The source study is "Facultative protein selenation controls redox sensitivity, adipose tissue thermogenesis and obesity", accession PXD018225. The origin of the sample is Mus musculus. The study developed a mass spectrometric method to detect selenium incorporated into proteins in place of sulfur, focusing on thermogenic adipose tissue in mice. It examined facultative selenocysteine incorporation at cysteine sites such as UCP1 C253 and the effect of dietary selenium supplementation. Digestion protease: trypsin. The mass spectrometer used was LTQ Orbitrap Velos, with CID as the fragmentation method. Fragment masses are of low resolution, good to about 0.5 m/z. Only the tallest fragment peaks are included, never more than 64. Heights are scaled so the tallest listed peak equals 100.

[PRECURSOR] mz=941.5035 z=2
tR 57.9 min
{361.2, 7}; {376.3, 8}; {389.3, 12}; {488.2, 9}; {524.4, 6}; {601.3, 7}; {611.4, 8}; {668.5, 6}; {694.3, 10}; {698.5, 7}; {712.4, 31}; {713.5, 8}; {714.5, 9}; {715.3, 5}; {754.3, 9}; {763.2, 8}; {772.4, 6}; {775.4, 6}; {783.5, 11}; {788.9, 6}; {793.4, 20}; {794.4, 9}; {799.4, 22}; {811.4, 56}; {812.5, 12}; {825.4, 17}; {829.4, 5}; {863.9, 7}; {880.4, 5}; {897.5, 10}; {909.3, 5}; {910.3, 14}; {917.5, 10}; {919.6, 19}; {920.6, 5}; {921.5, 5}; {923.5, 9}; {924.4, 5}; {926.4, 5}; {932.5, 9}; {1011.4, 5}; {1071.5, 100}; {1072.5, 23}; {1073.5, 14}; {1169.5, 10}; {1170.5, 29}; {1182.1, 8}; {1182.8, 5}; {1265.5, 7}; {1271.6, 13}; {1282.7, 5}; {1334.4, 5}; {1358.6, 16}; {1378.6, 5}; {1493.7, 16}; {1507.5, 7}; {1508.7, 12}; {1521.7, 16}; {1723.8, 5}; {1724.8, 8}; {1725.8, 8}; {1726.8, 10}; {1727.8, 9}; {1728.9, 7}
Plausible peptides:
1. [TMT6plex]-MYSTVPQASALDLTR - 99%
Mass error: +3.0 ppm | Matched intensity: 58% | Cleavages seen: 10 of 14 | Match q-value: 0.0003 | Taxon: Mus musculus | Measured neutral mass: 1880.992 Da | Order taken from the database: Q7-A8, S9-A10, L13-R15
Peak assignments: 361.2 b1 | 389.3 y3 | 488.2 y9^2+ | 524.4 b2 | 611.4 b3 | 694.3 b4-18 | 712.4 b4 | 713.5 b4 iso1 | 775.4 y7 | 783.5 a5 | 793.4 b5-18 | 794.4 b5-18 iso1 | 811.4 b5 | 812.5 b5 iso1 | 829.4 y8-17 | 880.4 a6 | 932.5 parent-18^2+ | 1071.5 y10 | 1072.5 y10 iso1 | 1170.5 y11 | 1265.5 b10 | 1271.6 y12 | 1358.6 y13 | 1378.6 b11 | 1493.7 b12 | 1521.7 y14